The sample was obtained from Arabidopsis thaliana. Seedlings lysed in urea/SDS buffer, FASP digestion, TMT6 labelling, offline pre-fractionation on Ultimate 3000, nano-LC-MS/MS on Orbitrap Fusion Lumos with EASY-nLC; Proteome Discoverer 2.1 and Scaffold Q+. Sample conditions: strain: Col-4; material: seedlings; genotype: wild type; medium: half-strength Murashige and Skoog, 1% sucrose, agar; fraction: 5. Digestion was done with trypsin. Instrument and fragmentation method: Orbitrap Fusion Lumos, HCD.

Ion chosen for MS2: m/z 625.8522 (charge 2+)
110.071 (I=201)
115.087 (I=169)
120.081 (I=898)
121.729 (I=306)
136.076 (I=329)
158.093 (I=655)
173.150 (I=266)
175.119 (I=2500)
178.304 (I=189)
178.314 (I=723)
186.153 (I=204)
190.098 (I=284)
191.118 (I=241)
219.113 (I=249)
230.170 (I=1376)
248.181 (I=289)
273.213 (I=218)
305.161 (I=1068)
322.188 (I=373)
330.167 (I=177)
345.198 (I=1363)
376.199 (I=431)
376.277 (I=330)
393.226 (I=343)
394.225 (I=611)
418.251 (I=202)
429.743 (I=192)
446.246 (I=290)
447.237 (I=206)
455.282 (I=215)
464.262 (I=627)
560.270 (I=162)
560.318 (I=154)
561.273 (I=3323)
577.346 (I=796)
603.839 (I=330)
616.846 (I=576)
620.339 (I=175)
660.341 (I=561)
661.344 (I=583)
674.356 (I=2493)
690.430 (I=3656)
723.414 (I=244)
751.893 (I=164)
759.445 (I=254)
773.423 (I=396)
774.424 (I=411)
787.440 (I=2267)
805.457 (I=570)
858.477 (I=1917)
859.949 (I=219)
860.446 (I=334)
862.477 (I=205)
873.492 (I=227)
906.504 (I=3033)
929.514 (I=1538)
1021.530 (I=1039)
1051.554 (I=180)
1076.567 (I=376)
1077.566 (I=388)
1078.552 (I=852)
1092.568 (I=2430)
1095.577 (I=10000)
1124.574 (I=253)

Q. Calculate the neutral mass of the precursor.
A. From (m/z − 1.00728) × 2 we get 1249.690 Da.

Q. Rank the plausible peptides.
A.
#1 (+229.16)-DTDILAAFR | 99%

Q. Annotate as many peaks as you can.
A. 690.430: y6 | 561.273: b3 | 906.504: y8 | 175.119: y1 | 674.356: b4 | 787.440: b5 | 858.477: b6 | 929.514: b7 | 230.170: whole tag | 345.198: b1 | 305.161: y2-NH3 | 120.081: imm F | 577.346: y5 | 158.093: y1-NH3 | 464.262: y4 | 394.225: y7-H2O 2+ | 616.846: p-H2O 2+ | 805.457: y7 | 376.199: y3-NH3 | 322.188: y2 | 393.226: y3 | 446.246: b2 | 759.445: a5 | 219.113: internal-AF | 191.118: internal-AF-CO | 447.237: y4-NH3 | 418.251: a2 | 330.167: internal-TDI | 560.318: y5-NH3

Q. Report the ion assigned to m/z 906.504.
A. The ion y8 accounts for m/z 906.504: the last 8 residues (TDILAAFR), charge 1+.

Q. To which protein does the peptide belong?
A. Ribulose bisphosphate carboxylase large chain (rbcL, O03042), residues 33 to 41 (shared; other genes: 1).

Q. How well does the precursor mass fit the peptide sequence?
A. Referenced to the computed m/z of 625.8507, the error is +2.3 ppm.